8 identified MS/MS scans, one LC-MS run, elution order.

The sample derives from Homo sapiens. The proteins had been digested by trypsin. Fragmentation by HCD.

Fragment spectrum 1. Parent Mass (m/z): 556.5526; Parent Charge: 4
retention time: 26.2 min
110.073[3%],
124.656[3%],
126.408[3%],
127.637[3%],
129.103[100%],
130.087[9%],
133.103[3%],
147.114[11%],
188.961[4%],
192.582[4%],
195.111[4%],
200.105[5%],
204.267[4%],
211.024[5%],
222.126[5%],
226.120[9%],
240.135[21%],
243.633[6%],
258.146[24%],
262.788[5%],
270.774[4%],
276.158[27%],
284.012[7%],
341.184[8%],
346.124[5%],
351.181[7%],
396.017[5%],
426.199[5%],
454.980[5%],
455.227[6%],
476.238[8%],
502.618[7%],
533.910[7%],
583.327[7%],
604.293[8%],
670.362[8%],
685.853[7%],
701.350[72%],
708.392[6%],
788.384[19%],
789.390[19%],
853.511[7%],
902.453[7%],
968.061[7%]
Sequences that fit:
#1 KQALKFHPDKNKSPQAEEK: 90%
Modified residues: none
Elemental formula: C98H159N29O30
Bonds covered: 7 of 18
Taxon: Homo sapiens
Observed mass: 2222.181 Da
Order taken from the database: K1-H7, P8-K12, A16-E17
Ions assigned: y(1) at 147.114, y(2) at 276.158, y(4) at 476.238, y(5) at 604.293, y(6) at 701.350, y(6)++ at 351.181, y(7) at 788.384, y(12)++ at 685.853, b(7) at 853.511, b(15)+++ at 583.327, y(1)-H2O at 129.103, y(1)-NH3 at 130.087, y(2)-H2O at 258.146, b(2)-NH3 at 240.135, int. QA at 200.105, int. PQ at 226.120, int. PDK at 341.184, int. PQAE at 426.199, int. PDKN at 455.227, immonium H at 110.073

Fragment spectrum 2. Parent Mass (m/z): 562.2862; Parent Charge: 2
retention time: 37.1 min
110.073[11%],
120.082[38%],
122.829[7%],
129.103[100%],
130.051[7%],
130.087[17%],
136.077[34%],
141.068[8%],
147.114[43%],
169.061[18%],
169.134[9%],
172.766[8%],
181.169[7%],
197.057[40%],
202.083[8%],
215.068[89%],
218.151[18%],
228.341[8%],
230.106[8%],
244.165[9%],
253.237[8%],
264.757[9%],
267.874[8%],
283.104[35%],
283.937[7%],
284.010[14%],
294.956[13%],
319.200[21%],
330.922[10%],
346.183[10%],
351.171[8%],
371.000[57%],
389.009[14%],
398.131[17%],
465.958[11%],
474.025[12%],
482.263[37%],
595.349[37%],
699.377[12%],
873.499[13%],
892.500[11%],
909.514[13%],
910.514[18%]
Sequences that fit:
#1 [+42.0106]-DGSNIIYTAK: 99%
Modified residues: acetylation on the N-terminus
Elemental formula: C49H78N12O18
Bonds covered: 6 of 9
Taxon: Homo sapiens
Observed mass: 1122.558 Da
Order taken from the database: D1-G2, S3-I5
Ions assigned: y(1) at 147.114, y(2) at 218.151, y(3) at 319.200, y(4) at 482.263, y(5) at 595.349, y(8) at 909.514, b(2) at 215.068, y(1)-H2O at 129.103, y(1)-NH3 at 130.087, b(2)-H2O at 197.057, b(4)-H2O at 398.131, a(1) at 130.051, int. SN at 202.083, immonium Y at 136.077

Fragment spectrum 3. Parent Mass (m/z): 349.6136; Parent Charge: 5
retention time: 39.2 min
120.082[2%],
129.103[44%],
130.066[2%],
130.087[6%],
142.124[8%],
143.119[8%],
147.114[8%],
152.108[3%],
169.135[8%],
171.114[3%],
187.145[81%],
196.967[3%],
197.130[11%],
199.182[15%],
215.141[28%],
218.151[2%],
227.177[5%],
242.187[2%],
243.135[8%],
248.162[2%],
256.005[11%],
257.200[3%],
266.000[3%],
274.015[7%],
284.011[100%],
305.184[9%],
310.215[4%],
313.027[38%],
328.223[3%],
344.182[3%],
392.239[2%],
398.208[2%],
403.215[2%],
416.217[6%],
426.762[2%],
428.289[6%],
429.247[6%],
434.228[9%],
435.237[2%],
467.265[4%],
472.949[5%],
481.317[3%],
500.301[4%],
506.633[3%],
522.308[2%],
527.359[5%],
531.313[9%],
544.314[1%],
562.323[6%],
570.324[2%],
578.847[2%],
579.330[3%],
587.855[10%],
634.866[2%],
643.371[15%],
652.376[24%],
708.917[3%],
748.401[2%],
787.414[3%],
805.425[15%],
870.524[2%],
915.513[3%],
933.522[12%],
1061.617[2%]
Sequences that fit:
#1 ILTIEIKKGWKEGTK: 99%
Modified residues: none
Elemental formula: C81H138N20O22
Bonds covered: 13 of 14
Taxon: Homo sapiens
Observed mass: 1743.032 Da
Order taken from the database: none
Ions assigned: y(1) at 147.114, y(2) at 248.162, y(3) at 305.184, y(4) at 434.228, y(5) at 562.323, y(6) at 748.401, y(7) at 805.425, y(7)++ at 403.215, y(8) at 933.522, y(8)++ at 467.265, y(9) at 1061.617, y(9)++ at 531.313, y(10)++ at 587.855, y(10)+++ at 392.239, y(11)++ at 652.376, y(12)++ at 708.917, y(12)+++ at 472.949, y(13)+++ at 506.633, b(2) at 227.177, b(3) at 328.223, y(1)-H2O at 129.103, y(1)-NH3 at 130.087, y(4)-H2O at 416.217, y(5)-H2O at 544.314, y(7)-H2O at 787.414, y(8)-H2O at 915.513, y(9)-H2O++ at 522.308, y(10)-H2O++ at 578.847, y(11)-H2O++ at 643.371, b(3)-H2O at 310.215, a(2) at 199.182, int. TIE at 344.182, int. KKGW at 500.301

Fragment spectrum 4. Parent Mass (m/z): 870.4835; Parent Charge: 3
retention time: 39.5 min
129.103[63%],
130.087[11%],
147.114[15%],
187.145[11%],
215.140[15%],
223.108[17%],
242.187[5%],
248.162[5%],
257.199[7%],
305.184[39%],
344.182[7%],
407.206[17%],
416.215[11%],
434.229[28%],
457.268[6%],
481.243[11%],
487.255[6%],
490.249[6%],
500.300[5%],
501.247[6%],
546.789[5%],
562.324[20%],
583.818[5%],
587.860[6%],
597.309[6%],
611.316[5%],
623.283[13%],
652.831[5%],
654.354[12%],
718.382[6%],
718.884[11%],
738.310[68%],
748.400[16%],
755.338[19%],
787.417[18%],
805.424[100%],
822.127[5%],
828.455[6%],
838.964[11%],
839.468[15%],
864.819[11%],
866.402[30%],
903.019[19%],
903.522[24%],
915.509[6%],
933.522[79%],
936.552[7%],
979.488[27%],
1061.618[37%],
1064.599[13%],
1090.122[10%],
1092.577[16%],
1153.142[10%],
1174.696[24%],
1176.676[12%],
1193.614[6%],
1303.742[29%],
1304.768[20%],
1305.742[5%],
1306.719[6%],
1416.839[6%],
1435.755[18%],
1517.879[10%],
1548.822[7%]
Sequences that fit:
#1 SYRSEDKILTIEIKKGWKEGTK: 99%
Modified residues: none
Elemental formula: C117H193N31O36
Bonds covered: 18 of 21
Taxon: Homo sapiens
Observed mass: 2608.429 Da
Order taken from the database: S1-R3, S4-E5
Ions assigned: y(1) at 147.114, y(2) at 248.162, y(3) at 305.184, y(4) at 434.229, y(5) at 562.324, y(6) at 748.400, y(7) at 805.424, y(8) at 933.522, y(9) at 1061.618, y(10) at 1174.696, y(10)++ at 587.860, y(11) at 1303.742, y(12) at 1416.839, y(13) at 1517.879, b(3) at 407.206, b(5) at 623.283, b(6) at 738.310, b(7) at 866.402, b(8) at 979.488, b(8)++ at 490.249, b(9) at 1092.577, b(9)++ at 546.789, b(10) at 1193.614, b(10)++ at 597.309, b(11) at 1306.719, b(12) at 1435.755, b(12)++ at 718.382, b(13) at 1548.822, b(14)++ at 838.964, b(15)++ at 903.019, b(19)++ at 1153.142, y(1)-H2O at 129.103, y(1)-NH3 at 130.087, y(4)-H2O at 416.215, y(7)-H2O at 787.417, y(8)-H2O at 915.509, b(8)-H2O++ at 481.243, a(2) at 223.108, precursor-NH3+++ at 864.819, int. LT-CO at 187.145, int. LT at 215.140, int. KI at 242.187, int. KK at 257.199, int. TIE at 344.182, int. LTIE at 457.268, int. KKGW at 500.300, int. GWKE at 501.247, b(14)++ iso1 at 839.468, b(15)++ iso1 at 903.522

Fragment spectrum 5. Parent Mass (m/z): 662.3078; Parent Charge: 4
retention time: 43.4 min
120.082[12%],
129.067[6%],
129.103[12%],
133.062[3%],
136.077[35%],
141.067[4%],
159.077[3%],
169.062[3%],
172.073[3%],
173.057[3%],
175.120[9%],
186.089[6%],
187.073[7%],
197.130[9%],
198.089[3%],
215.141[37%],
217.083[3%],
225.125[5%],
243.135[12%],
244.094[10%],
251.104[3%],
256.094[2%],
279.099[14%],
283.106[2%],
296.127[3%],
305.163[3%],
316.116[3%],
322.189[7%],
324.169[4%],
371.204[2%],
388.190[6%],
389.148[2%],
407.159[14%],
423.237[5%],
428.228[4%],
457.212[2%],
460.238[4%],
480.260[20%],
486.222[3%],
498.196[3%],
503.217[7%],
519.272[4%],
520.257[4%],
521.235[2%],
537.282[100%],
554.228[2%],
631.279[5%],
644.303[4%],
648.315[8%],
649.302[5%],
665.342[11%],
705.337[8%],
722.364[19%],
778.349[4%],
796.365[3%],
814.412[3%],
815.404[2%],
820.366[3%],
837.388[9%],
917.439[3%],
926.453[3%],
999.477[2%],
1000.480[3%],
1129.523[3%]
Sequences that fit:
#1 EIYDQFGEEGLKGGAGGTDGQGGTFR: 90%
Modified residues: none
Elemental formula: C113H168N32O42
Bonds covered: 11 of 25
Taxon: Homo sapiens
Observed mass: 2645.202 Da
Order taken from the database: E1-I2, Y3-Q5, F6-K12, G13-T18
Ions assigned: y(1) at 175.120, y(2) at 322.189, y(3) at 423.237, y(4) at 480.260, y(5) at 537.282, y(6) at 665.342, y(7) at 722.364, y(8) at 837.388, y(21)++ at 999.477, b(2) at 243.135, b(12)++ at 705.337, y(2)-NH3 at 305.163, y(5)-H2O at 519.272, y(5)-NH3 at 520.257, y(6)-NH3 at 648.315, y(6)-H2O++ at 324.169, y(8)-NH3 at 820.366, b(2)-H2O at 225.125, b(3)-H2O at 388.190, b(4)-H2O at 503.217, b(5)-H2O at 631.279, b(6)-H2O at 778.349, a(2) at 215.141, int. GA at 129.067, int. GT-H2O at 141.067, int. GT at 159.077, int. GE-H2O at 169.062, int. DG at 173.057, int. GQ at 186.089, int. GE at 187.073, int. TD at 217.083, int. DQ at 244.094, int. YD-CO at 251.104, int. YD at 279.099, int. GEE at 316.116, int. YDQ at 407.159, int. YDQF at 554.228, immonium F at 120.082, immonium Y at 136.077

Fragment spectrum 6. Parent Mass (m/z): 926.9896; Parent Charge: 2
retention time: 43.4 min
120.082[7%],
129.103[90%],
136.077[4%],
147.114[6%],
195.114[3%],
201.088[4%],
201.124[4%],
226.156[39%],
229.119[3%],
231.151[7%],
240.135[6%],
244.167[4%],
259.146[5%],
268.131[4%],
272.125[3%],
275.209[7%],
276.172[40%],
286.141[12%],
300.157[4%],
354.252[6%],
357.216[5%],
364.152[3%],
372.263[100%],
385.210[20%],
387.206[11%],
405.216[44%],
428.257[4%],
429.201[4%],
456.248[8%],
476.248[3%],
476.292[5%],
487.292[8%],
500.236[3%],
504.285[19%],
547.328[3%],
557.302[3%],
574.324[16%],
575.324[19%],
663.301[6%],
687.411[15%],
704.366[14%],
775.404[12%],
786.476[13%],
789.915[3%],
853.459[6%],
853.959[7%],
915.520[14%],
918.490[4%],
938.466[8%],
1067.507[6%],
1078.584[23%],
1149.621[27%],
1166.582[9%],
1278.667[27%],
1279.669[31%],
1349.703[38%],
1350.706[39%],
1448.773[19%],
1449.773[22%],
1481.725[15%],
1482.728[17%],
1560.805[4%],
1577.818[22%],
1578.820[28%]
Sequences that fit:
#1 FKEVAEAYEVLSDPKK: 99%
Modified residues: none
Elemental formula: C85H133N19O27
Bonds covered: 15 of 15
Taxon: Homo sapiens
Observed mass: 1851.965 Da
Order taken from the database: none
Ions assigned: y(1) at 147.114, y(2) at 275.209, y(3) at 372.263, y(4) at 487.292, y(5) at 574.324, y(6) at 687.411, y(7) at 786.476, y(8) at 915.520, y(9) at 1078.584, y(10) at 1149.621, y(11) at 1278.667, y(12) at 1349.703, y(13) at 1448.773, y(14) at 1577.818, y(15)++ at 853.459, b(2) at 276.172, b(3) at 405.216, b(4) at 504.285, b(5) at 575.324, b(6) at 704.366, b(7) at 775.404, b(8) at 938.466, b(9) at 1067.507, b(10) at 1166.582, b(11) at 1279.669, b(13) at 1481.725, y(1)-H2O at 129.103, y(3)-H2O at 354.252, b(2)-NH3 at 259.146, b(3)-H2O at 387.206, a(4) at 476.292, a(5) at 547.328, int. AE at 201.088, int. LS at 201.124, int. PK at 226.156, int. EV at 229.119, int. AEA at 272.125, int. EVA at 300.157, int. KEV at 357.216, int. EAY at 364.152, int. EVAE at 429.201, immonium F at 120.082, immonium Y at 136.077, y(15)++ iso1 at 853.959, y(12) iso1 at 1350.706, y(13) iso1 at 1449.773, b(13) iso1 at 1482.728, y(14) iso1 at 1578.820

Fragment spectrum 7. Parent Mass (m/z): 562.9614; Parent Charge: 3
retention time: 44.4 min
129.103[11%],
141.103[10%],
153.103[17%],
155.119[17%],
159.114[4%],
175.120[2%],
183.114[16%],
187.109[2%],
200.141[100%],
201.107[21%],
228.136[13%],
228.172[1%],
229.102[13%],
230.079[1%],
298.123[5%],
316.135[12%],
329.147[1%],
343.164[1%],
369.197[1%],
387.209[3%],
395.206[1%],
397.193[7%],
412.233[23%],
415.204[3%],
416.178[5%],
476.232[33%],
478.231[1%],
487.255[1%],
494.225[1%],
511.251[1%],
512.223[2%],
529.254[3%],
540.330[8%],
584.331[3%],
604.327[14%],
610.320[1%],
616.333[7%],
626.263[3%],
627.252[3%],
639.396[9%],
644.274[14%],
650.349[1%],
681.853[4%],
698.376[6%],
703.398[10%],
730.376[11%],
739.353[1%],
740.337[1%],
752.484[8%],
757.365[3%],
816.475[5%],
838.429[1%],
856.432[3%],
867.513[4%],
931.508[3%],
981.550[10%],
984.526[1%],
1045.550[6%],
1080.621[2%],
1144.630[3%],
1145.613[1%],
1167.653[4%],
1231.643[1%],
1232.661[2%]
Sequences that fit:
#1 NIPMSVNDIVKPGM[+15.9949]R: 99%
Modified residues: oxidation on M14
Elemental formula: C71H123N21O22S2
Bonds covered: 11 of 14
Taxon: Homo sapiens
Observed mass: 1685.862 Da
Order taken from the database: N1-I2, P12-M14
Ions assigned: y(1) at 175.120, y(4) at 476.232, y(5) at 604.327, y(6) at 703.398, y(7) at 816.475, y(8) at 931.508, y(9) at 1045.550, y(10) at 1144.630, y(11) at 1231.643, y(11)++ at 616.333, y(12)++ at 681.853, y(13)++ at 730.376, y(13)+++ at 487.255, b(2) at 228.136, y(4)-CH4SO at 412.233, y(5)-CH4SO at 540.330, y(6)-CH4SO at 639.396, y(7)-CH4SO at 752.484, y(8)-CH4SO at 867.513, y(9)-CH4SO at 981.550, y(10)-CH4SO at 1080.621, y(11)-CH4SO at 1167.653, y(11)-CH4SO++ at 584.331, y(13)-CH4SO++ at 698.376, b(7)-NH3 at 739.353, a(2) at 200.141, int. SV-CO at 159.114, int. SV at 187.109, int. PM-CO at 201.107, int. VK at 228.172, int. PM at 229.102, int. ND at 230.079, int. PMS-H2O at 298.123, int. PMS at 316.135, int. VND at 329.147, int. NDI at 343.164, int. PMSV at 415.204, int. SVND at 416.178, int. PMSVND at 644.274

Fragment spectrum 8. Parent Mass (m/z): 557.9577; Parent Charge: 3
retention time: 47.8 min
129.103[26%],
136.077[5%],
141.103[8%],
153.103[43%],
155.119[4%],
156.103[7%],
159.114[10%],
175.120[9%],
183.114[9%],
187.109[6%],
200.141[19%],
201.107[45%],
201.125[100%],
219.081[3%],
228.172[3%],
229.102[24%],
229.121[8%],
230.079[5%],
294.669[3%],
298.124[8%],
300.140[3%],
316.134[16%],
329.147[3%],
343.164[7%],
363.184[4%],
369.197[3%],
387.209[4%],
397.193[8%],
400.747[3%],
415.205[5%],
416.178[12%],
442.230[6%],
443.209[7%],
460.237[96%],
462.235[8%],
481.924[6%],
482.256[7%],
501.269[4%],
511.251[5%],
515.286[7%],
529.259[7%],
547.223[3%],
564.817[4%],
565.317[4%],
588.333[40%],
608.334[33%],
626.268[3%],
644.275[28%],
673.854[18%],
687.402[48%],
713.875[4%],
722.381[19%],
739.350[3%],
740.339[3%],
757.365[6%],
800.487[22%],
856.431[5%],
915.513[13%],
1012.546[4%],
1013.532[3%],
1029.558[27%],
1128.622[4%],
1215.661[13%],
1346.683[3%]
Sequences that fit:
#1 N[+0.9840]IPMSVNDIVKPGMR: 99%
Modified residues: deamidation on N1
Elemental formula: C71H122N20O22S2
Bonds covered: 12 of 14
Taxon: Homo sapiens
Observed mass: 1670.851 Da
Order taken from the database: N1-I2, G13-M14
Ions assigned: y(1) at 175.120, y(3) at 363.184, y(4) at 460.237, y(5) at 588.333, y(5)++ at 294.669, y(6) at 687.402, y(7) at 800.487, y(7)++ at 400.747, y(8) at 915.513, y(9) at 1029.558, y(9)++ at 515.286, y(10) at 1128.622, y(10)++ at 564.817, y(11) at 1215.661, y(11)++ at 608.334, y(12)++ at 673.854, y(13)++ at 722.381, y(13)+++ at 481.924, b(2) at 229.121, b(7) at 757.365, y(4)-NH3 at 443.209, b(7)-H2O at 739.350, b(7)-NH3 at 740.339, a(2) at 201.125, int. SV-CO at 159.114, int. SV at 187.109, int. PM-CO at 201.107, int. MS at 219.081, int. VK at 228.172, int. PM at 229.102, int. ND at 230.079, int. PMS-H2O at 298.124, int. PMS at 316.134, int. VND at 329.147, int. NDI at 343.164, int. PMSV at 415.205, int. SVND at 416.178, int. VNDI at 442.230, int. PMSVND at 644.275, y(13)+++ iso1 at 482.256, y(10)++ iso1 at 565.317